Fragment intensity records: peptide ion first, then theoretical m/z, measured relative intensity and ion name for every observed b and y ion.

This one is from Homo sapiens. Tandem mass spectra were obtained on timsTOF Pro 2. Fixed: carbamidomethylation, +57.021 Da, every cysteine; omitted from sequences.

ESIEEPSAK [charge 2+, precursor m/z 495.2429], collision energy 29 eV
217.082 <998> b2
218.150 <528> y2
305.182 <803> y3
330.166 <1057> b3
402.235 <10000> y4
459.209 <509> b4
531.277 <4424> y5
588.251 <900> b5
660.320 <6201> y6
773.404 <2407> y7
860.436 <783> y8

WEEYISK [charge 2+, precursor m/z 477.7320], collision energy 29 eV
234.145 <10000> y2
316.129 <6636> b2
347.229 <7227> y3
445.172 <3960> b3
510.292 <3665> y4
639.335 <990> y5
768.377 <6138> y6

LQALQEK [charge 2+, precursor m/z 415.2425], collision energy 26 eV
242.150 <3635> b2
276.155 <6567> y2
313.187 <10000> b3
404.214 <8281> y3
426.271 <3030> b4
517.298 <6567> y4
588.335 <8989> y5
716.394 <6465> y6

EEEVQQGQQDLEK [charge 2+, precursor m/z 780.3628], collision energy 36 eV
259.092 <2472> b2
276.155 <2866> y2
388.135 <3372> b3
389.239 <1517> y3
487.203 <2472> b4
504.266 <618> y4
615.262 <1236> b5
632.325 <10000> y5
743.321 <2247> b6
760.384 <1854> y6
800.342 <4045> b7
817.405 <2585> y7
928.401 <618> b8
945.464 <2023> y8
1056.459 <3259> b9
1073.522 <1630> y9
1172.591 <618> y10
1301.633 <1405> y11

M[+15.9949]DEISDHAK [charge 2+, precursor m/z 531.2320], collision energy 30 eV
263.070 <4951> b2
392.112 <4258> b3
470.236 <6338> y4
505.196 <990> b4
557.268 <10000> y5
670.352 <6040> y6
707.255 <2673> b6
799.394 <4556> y7
844.314 <2278> b7
914.421 <1980> y8

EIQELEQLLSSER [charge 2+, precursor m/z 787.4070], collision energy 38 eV
304.162 <5000> y2
371.193 <7690> b3
391.194 <7114> y3
478.226 <7690> y4
591.310 <1923> y5
613.319 <6538> b5
704.394 <9810> y6
832.452 <10000> y7
870.420 <4424> b7
961.495 <8848> y8

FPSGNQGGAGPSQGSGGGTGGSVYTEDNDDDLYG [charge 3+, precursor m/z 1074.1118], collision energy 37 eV
239.103 <6133> y2
503.225 <10000> b5
631.283 <6001> b6
688.305 <5732> b7
745.326 <3333> b8
811.310 <3467> y7
816.363 <3733> b9
873.385 <1733> b10
926.337 <1333> y8
1055.380 <3066> y9
1057.470 <3201> b12
1156.428 <1466> y10
1319.491 <1600> y11

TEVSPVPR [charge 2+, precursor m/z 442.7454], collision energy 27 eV
231.098 <4480> b2
330.166 <9478> b3
468.293 <6147> y4
555.325 <10000> y5
654.393 <9688> y6

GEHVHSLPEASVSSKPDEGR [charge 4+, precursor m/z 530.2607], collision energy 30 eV
232.140 <8184> y2
351.182 <9092> y6++
361.183 <7456> y3
423.199 <4910> b4
429.217 <7817> b8++
438.215 <9092> y8++
476.210 <4363> y4
560.258 <8545> b5
573.263 <2000> y5
622.307 <10000> b12++
631.305 <9639> y12++
647.290 <7998> b6
679.831 <8545> y13++
760.374 <9453> b7
1132.559 <8364> y11

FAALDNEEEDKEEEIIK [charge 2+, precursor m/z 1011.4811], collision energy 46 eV
260.197 <5107> y2
290.150 <9785> b3
373.281 <7661> y3
403.234 <4680> b4
502.324 <4893> y4
518.261 <2128> b5
632.304 <2128> b6
760.409 <8936> y6
761.346 <10000> b7
1003.531 <6597> y8
1019.432 <8296> b9
1261.616 <4468> y10
1390.658 <6172> y11